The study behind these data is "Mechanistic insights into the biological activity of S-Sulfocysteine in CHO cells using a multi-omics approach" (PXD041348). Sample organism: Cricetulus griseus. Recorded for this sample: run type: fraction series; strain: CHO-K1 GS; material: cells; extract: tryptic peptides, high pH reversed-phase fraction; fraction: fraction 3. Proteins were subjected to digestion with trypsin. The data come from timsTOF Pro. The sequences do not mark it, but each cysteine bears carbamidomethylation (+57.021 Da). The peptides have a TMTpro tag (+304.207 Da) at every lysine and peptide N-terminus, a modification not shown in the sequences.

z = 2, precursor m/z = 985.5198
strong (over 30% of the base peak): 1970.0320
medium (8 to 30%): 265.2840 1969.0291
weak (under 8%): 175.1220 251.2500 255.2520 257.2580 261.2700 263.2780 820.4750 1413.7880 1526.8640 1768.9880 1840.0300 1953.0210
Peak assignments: 175.1220 y1+ | 1970.0320 parent+
Leading candidate: NLTATSCEPLASVFR
Confidence: 0.60
Measured neutral mass: 1969.025 Da